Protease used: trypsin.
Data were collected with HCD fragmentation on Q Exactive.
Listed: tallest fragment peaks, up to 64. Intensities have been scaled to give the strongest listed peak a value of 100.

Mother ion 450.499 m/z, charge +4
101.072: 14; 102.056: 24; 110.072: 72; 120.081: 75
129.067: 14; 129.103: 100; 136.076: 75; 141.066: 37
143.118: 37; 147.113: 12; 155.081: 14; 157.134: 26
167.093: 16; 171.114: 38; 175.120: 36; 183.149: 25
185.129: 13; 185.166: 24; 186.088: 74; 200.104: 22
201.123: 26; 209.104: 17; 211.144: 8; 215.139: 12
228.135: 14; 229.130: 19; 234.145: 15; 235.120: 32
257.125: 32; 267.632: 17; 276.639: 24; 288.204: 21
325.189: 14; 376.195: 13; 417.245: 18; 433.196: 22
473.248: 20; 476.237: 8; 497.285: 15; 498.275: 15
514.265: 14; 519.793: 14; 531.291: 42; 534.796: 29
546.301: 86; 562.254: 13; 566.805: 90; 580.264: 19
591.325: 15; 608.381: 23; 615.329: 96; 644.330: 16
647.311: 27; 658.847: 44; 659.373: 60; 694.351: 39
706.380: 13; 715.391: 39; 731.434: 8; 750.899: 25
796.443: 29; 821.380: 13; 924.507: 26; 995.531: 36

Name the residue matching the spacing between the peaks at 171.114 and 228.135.
A residue mass of 57.021, that of glycine (G), matches the observed gap of 57.021.

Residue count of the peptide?
It contains 18 residues.

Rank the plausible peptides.
#1 IGGAALSPHAQHISVNAR 0.99

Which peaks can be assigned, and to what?
101.072 = imm. Q, 110.072 = imm. H, 129.067 = int. GA, 143.118 = a2, 157.134 = int. AL-CO, 171.114 = b2, 175.120 = y1, 185.129 = int. AL, 186.088 = int. NA, 200.104 = int. AQ, 201.123 = int. LS, 209.104 = int. HA, 228.135 = b3, 229.130 = y2-NH3, 235.120 = int. PH, 257.125 = int. GGAA, 498.275 = y9++, 546.301 = y5, 566.805 = y10++, 615.329 = y11++, 658.847 = y12++, 706.380 = y13-H2O++, 715.391 = y13++, 750.899 = y14++, 796.443 = y7, 924.507 = y8, 995.531 = y9

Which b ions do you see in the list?
b2 and b3.

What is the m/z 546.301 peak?
The ion y5 accounts for m/z 546.301: the last 5 residues (SVNAR), charge 1+.